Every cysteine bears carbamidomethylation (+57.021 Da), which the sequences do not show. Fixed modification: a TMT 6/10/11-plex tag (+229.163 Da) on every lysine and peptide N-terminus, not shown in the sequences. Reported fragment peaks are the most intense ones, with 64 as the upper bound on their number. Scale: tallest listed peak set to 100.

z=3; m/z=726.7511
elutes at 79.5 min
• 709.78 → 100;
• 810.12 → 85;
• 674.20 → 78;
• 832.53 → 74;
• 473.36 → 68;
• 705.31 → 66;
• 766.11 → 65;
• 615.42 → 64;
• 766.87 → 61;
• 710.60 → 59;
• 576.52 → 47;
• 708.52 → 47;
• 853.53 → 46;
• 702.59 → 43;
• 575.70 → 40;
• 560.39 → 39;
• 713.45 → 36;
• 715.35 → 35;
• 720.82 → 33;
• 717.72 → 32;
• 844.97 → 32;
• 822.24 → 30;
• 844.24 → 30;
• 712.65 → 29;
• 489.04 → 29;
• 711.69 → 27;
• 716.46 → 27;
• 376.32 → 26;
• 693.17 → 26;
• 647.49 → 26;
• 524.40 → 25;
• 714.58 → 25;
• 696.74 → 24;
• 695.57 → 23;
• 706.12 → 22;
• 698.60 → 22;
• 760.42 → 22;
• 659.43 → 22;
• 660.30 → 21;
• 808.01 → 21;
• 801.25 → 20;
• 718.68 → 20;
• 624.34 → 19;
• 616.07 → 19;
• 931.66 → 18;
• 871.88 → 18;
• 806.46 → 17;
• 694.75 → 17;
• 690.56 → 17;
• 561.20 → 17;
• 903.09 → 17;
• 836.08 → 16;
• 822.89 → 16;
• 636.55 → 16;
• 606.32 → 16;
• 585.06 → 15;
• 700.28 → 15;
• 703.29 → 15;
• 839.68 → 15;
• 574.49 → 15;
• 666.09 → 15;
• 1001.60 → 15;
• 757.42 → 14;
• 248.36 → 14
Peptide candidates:
  YGLIYHASLVGQSSPK (confidence 99%)
PTMs: only the fixed ones; Molecular formula: C95[13C]8H162N22[15N]2O27; Monoisotopic mass: 2177.2250 Da; Matched intensity: 32%; Bonds covered: 10 of 15; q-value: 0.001; Protein match: Nucleolar protein 58 (Nop58, Q6DFW4); Location: 338-353; Species: Mus musculus; Neutral mass: 2177.231 Da; Order not shown by the fragments: Y1-Y5, S8-L9
What each peak is: 376.32 (y1), 473.36 (y2), 489.04 (b6^2), 524.40 (b7^2), 560.39 (y3), 561.20 (y3 isotope), 624.34 (b9^2), 647.49 (y4), 674.20 (b10^2), 702.59 (b11^2), 720.82 (precursor-18^3), 757.42 (y5-18 or b12-18^2), 810.12 (b13^2), 832.53 (y6), 839.68 (b5), 853.53 (b14^2), 931.66 (y7)

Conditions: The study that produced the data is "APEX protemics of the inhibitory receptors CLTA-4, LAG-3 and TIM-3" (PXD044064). Material from Mus musculus was analysed. Sample details: strain: CL4 TCR transgenic BALB/c; material: CD8+ cytotoxic T cells; medium: IL-2 medium; extract: streptavidin pull-down of APEX2 biotinylated proteins. The digestion used trypsin. How were the spectra acquired? On Orbitrap Fusion, using CID. Fragment tolerance: 0.5 m/z.